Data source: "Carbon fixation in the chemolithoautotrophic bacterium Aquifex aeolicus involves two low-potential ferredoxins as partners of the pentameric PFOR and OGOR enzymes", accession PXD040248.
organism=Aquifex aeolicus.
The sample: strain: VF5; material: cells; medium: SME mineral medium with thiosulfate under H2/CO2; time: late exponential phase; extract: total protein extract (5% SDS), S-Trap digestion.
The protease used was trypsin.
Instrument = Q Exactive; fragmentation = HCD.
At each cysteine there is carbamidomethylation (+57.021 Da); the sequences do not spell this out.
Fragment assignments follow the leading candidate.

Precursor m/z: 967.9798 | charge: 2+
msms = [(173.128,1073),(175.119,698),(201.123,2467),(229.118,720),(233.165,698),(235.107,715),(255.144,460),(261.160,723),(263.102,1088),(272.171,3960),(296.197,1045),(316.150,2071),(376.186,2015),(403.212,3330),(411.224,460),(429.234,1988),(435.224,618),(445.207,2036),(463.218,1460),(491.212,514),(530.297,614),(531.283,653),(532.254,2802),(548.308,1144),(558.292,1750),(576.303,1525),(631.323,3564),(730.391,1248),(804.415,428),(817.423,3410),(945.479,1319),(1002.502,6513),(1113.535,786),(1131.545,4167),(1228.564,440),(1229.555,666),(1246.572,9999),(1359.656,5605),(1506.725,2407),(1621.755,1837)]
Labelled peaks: y1 = 175.119; y2 = 272.171; y3 = 403.212; y4 = 532.254; y5 = 631.323; y6 = 730.391; y7 = 817.423; y8 = 945.479; y9 = 1002.502; y10 = 1131.545; y11 = 1246.572; y12 = 1359.656; y13 = 1506.725; y14 = 1621.755; b2 = 201.123; b4 = 429.234; b5 = 576.303; b7 = 804.415; y2-NH3 = 255.144; y10-H2O = 1113.535; y11-H2O = 1228.564; y11-NH3 = 1229.555; b3-H2O = 296.197; b4-H2O = 411.224; b5-H2O = 558.292; a2 = 173.128; a5 = 548.308; internal LD = 229.118; internal FL-CO = 233.165; internal DF-CO = 235.107; internal FL = 261.160; internal DF = 263.102; internal SLD = 316.150; internal LDF = 376.186; internal SLDF = 463.218; internal DFLD = 491.212
Call: LSLDFLDEGQSVVEMPR (high, 99%)
Mods: none
Molecular formula: C84H135N21O29S
Error: -0.2 ppm
Share of listed intensity explained: 95%
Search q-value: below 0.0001
Source protein: Probable inorganic carbon transporter subunit DabA (dabA, O67026)
Taxon: Aquifex aeolicus
Residues whose order the peaks leave open: L1-S2